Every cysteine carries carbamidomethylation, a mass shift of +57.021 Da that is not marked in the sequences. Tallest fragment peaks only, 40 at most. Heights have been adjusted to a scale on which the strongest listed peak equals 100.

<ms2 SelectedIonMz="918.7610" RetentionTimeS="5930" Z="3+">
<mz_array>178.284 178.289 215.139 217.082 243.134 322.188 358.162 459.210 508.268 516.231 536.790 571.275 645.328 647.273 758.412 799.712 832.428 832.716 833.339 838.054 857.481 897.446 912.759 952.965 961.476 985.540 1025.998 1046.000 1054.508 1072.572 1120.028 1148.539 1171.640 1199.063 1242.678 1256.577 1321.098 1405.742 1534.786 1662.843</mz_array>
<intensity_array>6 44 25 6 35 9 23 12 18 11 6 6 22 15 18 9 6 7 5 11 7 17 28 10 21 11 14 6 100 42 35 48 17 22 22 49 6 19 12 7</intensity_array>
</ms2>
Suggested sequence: LEDTGMGEQMQEYAVSQVLHWFR, probability 0.99
Theoretical neutral mass: 2753.2578 Da
Precursor error: +1.2 ppm
Share of listed intensity explained: 91%
Bonds covered: 21 of 22
Protein: Glyoxylate/hydroxypyruvate reductase A (ghrA, Q8X9K1)
Residues: 90-112
Species: Escherichia coli
Observed mass: 2753.261 Da
Order not fixed by the main ion series: F22-R23
Interpreted peaks:
* 1054.508 = y17^2
* 1256.577 = y21^2
* 1148.539 = y19^2
* 1072.572 = y8
* 243.134 = b2
* 1120.028 = y18^2
* 912.759 = p-H2O^3
* 215.139 = a2
* 358.162 = b3
* 645.328 = y4
* 1242.678 = y10
* 1199.063 = y20^2
* 961.476 = y15^2
* 1405.742 = y11
* 508.268 = y3
* 758.412 = y5
* 897.446 = y14^2
* 1171.640 = y9
* 647.273 = b6
* 1025.998 = y16^2
* 1534.786 = y12
* 459.210 = b4
* 985.540 = y7
* 838.054 = y21^3
* 516.231 = b5
* 952.965 = y15-NH3^2
* 322.188 = y2
* 799.712 = y20^3
* 1662.843 = y13
* 857.481 = y6
* 536.790 = y8^2
* 1046.000 = y17-NH3^2
* 217.082 = int(DT)
* 1321.098 = y22^2
* 833.339 = b8

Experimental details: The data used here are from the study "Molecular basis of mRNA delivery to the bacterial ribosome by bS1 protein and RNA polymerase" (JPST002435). The analysed material came from Escherichia coli. Recorded for this sample: fraction: peptide SEC fraction 8. Digestion enzyme: trypsin. Mass spectrometer Orbitrap Fusion Lumos, fragmentation HCD.